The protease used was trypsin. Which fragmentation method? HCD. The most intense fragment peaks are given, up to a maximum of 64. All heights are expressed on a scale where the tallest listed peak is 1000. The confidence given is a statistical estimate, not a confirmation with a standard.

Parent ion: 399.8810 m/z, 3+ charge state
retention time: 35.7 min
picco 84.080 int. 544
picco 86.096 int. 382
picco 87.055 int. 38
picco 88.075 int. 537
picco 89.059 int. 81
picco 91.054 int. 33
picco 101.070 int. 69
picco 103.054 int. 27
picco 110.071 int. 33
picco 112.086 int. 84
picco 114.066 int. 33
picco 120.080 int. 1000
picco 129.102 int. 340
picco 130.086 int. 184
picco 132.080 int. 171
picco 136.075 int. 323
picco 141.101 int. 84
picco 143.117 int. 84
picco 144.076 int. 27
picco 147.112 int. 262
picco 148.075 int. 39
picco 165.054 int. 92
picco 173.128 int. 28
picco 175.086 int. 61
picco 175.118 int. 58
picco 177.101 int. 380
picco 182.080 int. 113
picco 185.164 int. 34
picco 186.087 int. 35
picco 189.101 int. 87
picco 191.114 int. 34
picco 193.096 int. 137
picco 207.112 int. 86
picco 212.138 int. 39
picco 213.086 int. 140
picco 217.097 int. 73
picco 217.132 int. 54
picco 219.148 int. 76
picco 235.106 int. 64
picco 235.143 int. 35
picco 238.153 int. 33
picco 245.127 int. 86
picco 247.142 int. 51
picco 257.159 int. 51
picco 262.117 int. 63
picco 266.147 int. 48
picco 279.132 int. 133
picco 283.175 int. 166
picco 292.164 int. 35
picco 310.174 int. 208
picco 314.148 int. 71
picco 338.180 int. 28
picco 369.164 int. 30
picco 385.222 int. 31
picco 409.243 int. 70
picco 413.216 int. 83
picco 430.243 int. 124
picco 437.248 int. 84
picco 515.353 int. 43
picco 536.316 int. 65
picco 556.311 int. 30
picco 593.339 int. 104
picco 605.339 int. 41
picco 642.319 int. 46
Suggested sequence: [+57.0215]-KPFPDFVYK 35%
Neutral mass: 1196.621 Da
Ions assigned:
K-17 immonium 84.080
F immonium 120.080
y1-18 129.102
y1-17 130.086
Y immonium 136.075
y1 147.112
b3-17^2+ 207.112
b2-17 266.147
b2 283.175
y2-18 292.164
y2 310.174
y3 409.243
b3-17 413.216
b3 430.243
y4 556.311
b5 642.319